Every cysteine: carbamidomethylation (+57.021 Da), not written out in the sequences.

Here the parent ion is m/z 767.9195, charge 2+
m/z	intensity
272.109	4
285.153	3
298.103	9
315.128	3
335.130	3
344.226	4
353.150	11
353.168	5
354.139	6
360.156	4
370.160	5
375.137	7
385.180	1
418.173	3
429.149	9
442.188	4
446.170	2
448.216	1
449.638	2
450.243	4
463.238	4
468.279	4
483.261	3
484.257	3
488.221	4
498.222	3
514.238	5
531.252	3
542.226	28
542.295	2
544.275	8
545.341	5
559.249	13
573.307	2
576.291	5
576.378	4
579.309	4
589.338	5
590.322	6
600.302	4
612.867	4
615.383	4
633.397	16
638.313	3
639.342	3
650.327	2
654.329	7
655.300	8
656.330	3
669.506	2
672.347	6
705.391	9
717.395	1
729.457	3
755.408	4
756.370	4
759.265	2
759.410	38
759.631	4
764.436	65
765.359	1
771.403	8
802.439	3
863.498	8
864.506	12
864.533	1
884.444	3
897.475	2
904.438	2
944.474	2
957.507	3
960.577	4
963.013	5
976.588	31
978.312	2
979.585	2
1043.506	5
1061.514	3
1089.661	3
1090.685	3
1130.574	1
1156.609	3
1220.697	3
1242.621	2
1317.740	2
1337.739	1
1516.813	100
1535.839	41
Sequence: QADMLLVMGTISKK
Probability: 0.99
Mods: none; Elemental formula: C66H119N17O20S2; Mass error: -0.9 ppm; Matched intensity: 45%; Bonds covered: 7 of 13; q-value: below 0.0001; Protein: NADH-quinone oxidoreductase subunit B (nuoB, A5FKI9); Organism: Flavobacterium johnsoniae; Neutral mass: 1533.824 Da
Ion assignments:
ion	m/z
b3-NH3	298.103
b3	315.128
y3-H2O	344.226
DML internal	360.156
a4	418.173
b4-NH3	429.149
b4	446.170
b5-NH3	542.226
y10 2+	545.341
b5	559.249
y5	576.378
y6-H2O	615.383
y6	633.397
b6-H2O	654.329
b6-NH3	655.300
b6	672.347
p-NH3 2+	759.410
y7	764.436
b7	771.403
y8	863.498
b8-H2O	884.444
y9	976.588
b10-NH3	1043.506
y10	1089.661
y11	1220.697
b12-H2O	1242.621
y12-H2O	1317.740

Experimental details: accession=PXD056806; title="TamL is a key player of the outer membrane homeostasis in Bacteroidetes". Taxon: Flavobacterium johnsoniae. Experimental condition: medium: CYE medium. The digest was prepared with trypsin. Mass spectrometer: timsTOF Pro.